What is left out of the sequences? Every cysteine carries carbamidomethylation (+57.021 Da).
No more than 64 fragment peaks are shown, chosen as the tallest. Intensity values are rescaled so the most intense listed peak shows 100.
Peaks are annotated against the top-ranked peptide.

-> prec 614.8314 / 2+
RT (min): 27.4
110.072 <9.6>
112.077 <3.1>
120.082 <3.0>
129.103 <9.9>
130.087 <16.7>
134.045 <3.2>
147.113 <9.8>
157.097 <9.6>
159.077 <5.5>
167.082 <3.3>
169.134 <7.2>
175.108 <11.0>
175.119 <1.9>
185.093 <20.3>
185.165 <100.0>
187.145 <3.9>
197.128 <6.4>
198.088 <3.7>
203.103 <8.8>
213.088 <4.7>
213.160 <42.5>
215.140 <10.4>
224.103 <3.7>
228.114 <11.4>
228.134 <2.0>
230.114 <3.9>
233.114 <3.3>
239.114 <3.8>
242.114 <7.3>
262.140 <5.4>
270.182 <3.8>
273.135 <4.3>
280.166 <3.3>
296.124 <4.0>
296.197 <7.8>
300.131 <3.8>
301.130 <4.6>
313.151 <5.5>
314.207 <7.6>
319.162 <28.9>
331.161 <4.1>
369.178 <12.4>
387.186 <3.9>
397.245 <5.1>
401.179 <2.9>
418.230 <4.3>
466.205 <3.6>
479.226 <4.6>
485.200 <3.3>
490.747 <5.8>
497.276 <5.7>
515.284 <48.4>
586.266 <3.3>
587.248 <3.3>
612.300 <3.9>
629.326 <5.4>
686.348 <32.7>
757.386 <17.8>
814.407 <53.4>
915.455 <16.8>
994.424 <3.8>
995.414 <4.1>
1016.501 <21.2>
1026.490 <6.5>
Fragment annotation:
y1 147.113
y2 262.140
y3 319.162
y4 418.230
y5 515.284
y6 629.326
y7 686.348
y8 757.386
y9 814.407
y10 915.455
y11 1016.501
b2 213.160
b3 314.207
y1-H2O 129.103
y1-NH3 130.087
y5-H2O 497.276
y6-NH3 612.300
b3-H2O 296.197
b4-H2O 397.245
a2 185.165
internal VG 157.097
internal TG 159.077
internal PV-CO 169.134
internal TT-CO 175.108
internal TT-H2O 185.093
internal LT-CO 187.145
internal PV 197.128
internal TT 203.103
internal LT 215.140
internal TGA 230.114
internal GAGN 300.131
internal TTGA 331.161
internal PVGD 369.178
Potential peptides: {"VLTTGAGNPVGDK": 0.99}
Calculated mass: 1227.6459 Da | Matched intensity: 80% | From protein: Catalase (CAT, P04040) | Protein positions: 26-38 | Organism: Homo sapiens | Neutral mass: 1227.648 Da | Order taken from the database: V1-L2

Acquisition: The sample was sourced from Homo sapiens. The peptide ions were fragmented by HCD.